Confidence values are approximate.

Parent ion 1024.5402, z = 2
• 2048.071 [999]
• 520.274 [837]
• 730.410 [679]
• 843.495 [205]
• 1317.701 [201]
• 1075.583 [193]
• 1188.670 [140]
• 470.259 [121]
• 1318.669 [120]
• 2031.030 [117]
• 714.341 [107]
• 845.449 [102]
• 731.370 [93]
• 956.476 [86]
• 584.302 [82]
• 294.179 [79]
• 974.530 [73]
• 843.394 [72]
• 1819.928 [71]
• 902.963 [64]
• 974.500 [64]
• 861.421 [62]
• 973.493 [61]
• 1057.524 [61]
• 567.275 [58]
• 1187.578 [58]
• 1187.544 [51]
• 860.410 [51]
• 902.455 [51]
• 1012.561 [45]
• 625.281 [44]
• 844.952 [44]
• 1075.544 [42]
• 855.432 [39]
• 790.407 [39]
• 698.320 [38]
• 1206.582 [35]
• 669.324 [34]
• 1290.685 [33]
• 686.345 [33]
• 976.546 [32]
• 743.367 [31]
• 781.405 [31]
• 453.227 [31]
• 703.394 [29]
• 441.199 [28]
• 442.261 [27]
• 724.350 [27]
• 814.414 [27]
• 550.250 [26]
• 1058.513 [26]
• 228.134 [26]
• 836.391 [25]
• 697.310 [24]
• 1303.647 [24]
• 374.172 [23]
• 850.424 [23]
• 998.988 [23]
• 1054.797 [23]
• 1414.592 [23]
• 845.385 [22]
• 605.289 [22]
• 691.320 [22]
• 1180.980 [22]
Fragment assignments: y2 294.179, y4 520.274, y6 730.410, y7 843.495, y8 974.530, y9 1075.583, y10 1188.670, y11 1317.701, b2 228.134, b4 470.259, b5 584.302, b6 731.370, b7 860.410, b8 973.493, b11 1318.669, y13-NH3²⁺ 781.405, y15-NH3²⁺ 902.455, b4-NH3 453.227, b5-NH3 567.275, b6-NH3 714.341, b7-NH3 843.394, b8-NH3 956.476, b9-NH3 1057.524, b10-H2O 1187.578, a4 442.261, p 2048.071, int. PEF 374.172, y15-NH3²⁺ M+1 902.963, b8 M+1 974.500
First choice: LNLENFEITMLPIPEFK [firm, 99%]
PTMs: none
Elemental formula: C96H150N20O27S
Calculated monoisotopic mass: 2047.0700 Da
Error: -2.0 ppm
Cleavages seen: 11 of 16
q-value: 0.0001
Order not shown by the fragments: L1-N2, L3-E4, P12-I13, P14-E15, F16-K17

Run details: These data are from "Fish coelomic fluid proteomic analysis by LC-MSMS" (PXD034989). Peptides were generated by digestion with trypsin. The instrument used was timsTOF Pro.